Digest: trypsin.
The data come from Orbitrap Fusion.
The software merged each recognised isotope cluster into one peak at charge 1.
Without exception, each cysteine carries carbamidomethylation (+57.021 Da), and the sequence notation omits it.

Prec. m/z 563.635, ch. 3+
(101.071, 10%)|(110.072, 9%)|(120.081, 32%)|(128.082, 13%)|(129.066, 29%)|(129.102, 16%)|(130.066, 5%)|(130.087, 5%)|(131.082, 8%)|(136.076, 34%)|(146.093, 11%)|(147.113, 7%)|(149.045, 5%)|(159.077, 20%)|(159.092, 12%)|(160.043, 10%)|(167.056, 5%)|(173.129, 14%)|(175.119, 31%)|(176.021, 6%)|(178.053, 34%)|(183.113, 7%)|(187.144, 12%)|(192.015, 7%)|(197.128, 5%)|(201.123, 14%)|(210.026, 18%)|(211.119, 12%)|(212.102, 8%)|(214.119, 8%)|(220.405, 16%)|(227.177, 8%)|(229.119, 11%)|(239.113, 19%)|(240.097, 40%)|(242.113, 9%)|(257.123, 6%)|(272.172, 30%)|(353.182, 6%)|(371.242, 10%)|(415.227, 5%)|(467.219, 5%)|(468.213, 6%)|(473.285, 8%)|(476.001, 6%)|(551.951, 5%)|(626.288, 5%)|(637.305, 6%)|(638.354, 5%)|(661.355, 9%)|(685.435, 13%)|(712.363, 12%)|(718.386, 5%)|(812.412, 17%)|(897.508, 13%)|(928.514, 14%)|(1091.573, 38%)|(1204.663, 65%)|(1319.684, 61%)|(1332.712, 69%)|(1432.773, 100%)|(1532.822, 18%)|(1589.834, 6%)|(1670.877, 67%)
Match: QQLDLYVCQR[Methyl]PVR [0.85]
PTMs: methylation on R10; Formula: C73H121N23O21S; Share of listed intensity explained: 44%; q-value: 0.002; Measured neutral mass: 1687.883 Da
Peak identities:
ion	m/z
y(1)	175.12
y(3)	371.24
y(6)^2	415.23
y(7)	928.51
y(8)	1091.57
y(9)	1204.66
y(10)	1319.68
y(11)	1432.77
b(2)	257.12
y(6)-17	812.41
b(2)-18	239.11
b(2)-17	240.10
b(3)-17	353.18
b(4)-18	467.22
b(4)-17	468.21
a(1)	101.07
internal-PV	197.13
internal-LD-28	201.12
internal-LD	229.12
immonium Y	136.08